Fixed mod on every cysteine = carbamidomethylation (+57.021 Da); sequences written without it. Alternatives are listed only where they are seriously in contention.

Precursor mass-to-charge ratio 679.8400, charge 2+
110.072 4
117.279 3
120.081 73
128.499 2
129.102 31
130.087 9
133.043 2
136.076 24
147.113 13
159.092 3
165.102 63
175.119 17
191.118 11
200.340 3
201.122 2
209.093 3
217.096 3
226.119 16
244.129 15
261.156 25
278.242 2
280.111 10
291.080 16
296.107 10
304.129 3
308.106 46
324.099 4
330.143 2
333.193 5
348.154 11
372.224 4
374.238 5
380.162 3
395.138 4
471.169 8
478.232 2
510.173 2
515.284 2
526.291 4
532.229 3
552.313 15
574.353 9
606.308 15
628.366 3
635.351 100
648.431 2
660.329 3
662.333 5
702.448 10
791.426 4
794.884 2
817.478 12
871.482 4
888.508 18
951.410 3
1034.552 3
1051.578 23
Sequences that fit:
1. FCYADKSLLNK (confidence 99%)
PTMs: only the fixed ones | Formula: C61H95N15O18S | Calculated mass: 1357.6700 Da | Error: -3.4 ppm | Explained intensity: 55% | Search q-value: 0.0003 | From protein: Delta-1-pyrroline-5-carboxylate dehydrogenase, mitochondrial (ALDH4A1, P30038) | Position in protein: 94-104 | Protein's organism: Homo sapiens | Neutral mass: 1357.665 Da | Order taken from the database: S7-L8
Fragment assignments: 120.081 -> immonium F, 129.102 -> y1-18, 130.087 -> y1-17, 133.043 -> immonium C(cam), 136.076 -> immonium Y, 147.113 -> y1, 201.122 -> internal-SL, 244.129 -> y2-17, 261.156 -> y2, 280.111 -> a2, 296.107 -> internal-CY-28, 308.106 -> b2, 324.099 -> internal-CY, 374.238 -> y3, 395.138 -> internal-CYA, 471.169 -> b3, 478.232 -> internal-YADK, 526.291 -> y9^2+, 574.353 -> y5, 606.308 -> y10^2+, 702.448 -> y6, 817.478 -> y7, 871.482 -> y8-17, 888.508 -> y8, 1034.552 -> y9-17, 1051.578 -> y9

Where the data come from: The specimen is from Homo sapiens. Conditions of this sample: run type: fraction series; material: kidney cortex biopsy, pooled; fraction: gel slice 12. Proteins were digested with trypsin. The mass spectrometer used for acquisition was Q Exactive HF.